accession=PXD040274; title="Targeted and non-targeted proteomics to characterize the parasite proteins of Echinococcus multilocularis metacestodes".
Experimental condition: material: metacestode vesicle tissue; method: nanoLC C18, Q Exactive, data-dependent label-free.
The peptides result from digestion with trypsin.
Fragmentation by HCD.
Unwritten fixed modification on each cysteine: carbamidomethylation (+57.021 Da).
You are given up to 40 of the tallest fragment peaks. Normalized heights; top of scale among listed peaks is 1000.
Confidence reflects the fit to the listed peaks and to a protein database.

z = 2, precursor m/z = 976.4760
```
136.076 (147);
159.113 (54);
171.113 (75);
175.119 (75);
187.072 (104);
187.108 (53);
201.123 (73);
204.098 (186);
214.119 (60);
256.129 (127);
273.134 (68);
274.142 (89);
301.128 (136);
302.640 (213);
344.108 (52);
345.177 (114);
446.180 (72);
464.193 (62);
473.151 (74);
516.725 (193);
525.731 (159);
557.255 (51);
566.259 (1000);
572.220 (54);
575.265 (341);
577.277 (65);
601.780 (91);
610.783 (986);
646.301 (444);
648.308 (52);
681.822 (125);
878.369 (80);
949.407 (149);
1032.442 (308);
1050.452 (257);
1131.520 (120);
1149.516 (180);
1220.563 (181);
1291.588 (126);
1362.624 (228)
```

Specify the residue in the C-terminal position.
N, asparagine.

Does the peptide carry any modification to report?
No modification to report.

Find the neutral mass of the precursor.
From (m/z − 1.00728) × 2 we get 1950.937 Da.

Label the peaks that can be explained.
- 204.10: y(2)
- 301.13: b(2)
- 464.19: b(3)
- 577.28: b(4)
- 648.31: b(5)
- 878.37: b(7)
- 949.41: b(8)
- 1050.45: b(9)
- 525.73: b(9)++
- 1149.52: b(10)
- 575.27: b(10)++
- 1220.56: b(11)
- 610.78: b(11)++
- 1291.59: b(12)
- 646.30: b(12)++
- 1362.62: b(13)
- 681.82: b(13)++
- 187.07: y(2)-NH3
- 446.18: b(3)-H2O
- 1032.44: b(9)-H2O
- 516.73: b(9)-H2O++
- 1131.52: b(10)-H2O
- 566.26: b(10)-H2O++
- 601.78: b(11)-H2O++
- 273.13: a(2)
- 159.11: int(SV-CO)
- 171.11: int(VA)
- 187.11: int(SV)
- 201.12: int(TV)
- 214.12: int(AAA)
- 256.13: int(SSV-H2O)
- 274.14: int(SSV)
- 345.18: int(SSVA)
- 136.08: immonium Y

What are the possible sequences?
#1 HYYLADDATVAAAISSVAN (99%)

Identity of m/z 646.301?
The ion b(12)++ gives the peak at m/z 646.301; it corresponds to the first 12 residues (HYYLADDATVAA), charge 2+.